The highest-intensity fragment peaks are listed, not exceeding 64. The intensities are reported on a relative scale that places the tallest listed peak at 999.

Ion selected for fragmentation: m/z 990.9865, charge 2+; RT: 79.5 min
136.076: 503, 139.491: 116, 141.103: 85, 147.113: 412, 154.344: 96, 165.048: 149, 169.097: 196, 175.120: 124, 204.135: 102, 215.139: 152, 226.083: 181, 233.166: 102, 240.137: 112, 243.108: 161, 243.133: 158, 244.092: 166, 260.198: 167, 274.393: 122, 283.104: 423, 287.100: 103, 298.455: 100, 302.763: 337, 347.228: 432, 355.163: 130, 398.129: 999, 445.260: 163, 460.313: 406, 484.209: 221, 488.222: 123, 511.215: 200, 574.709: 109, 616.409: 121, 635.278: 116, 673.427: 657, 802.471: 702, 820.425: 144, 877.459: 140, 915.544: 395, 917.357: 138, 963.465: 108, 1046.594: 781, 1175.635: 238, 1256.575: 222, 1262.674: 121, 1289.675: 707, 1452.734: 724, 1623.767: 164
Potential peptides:
1. EGNDLYNEMIEGGVISLK	95%
Modifications: none; Elemental formula: C85H137N21O31S; Observed mass: 1979.958 Da; Order not shown by the fragments: E1-L5, G13-V14
Peak identities: Y immonium (136.08), y1 (147.11), internal IE-CO (215.14), internal NE-H2O (226.08), internal IE (243.13), internal NE (244.09), y2 (260.20), b3-H2O (283.10), internal GND (287.10), y3 (347.23), b4-H2O (398.13), y4 (460.31), b5-H2O (511.22), y6 (616.41), y7 (673.43), y8 (802.47), y9 (915.54), b8-H2O (917.36), y10 (1046.59), y11 (1175.64), y12 (1289.68), y13 (1452.73)

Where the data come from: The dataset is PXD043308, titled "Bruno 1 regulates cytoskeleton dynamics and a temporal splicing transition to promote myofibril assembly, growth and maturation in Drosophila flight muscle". Source organism: Drosophila melanogaster. Sample details: material: flight muscle. Proteins were digested with trypsin. Instrument used: Q Exactive HF. Fragmentation used: HCD.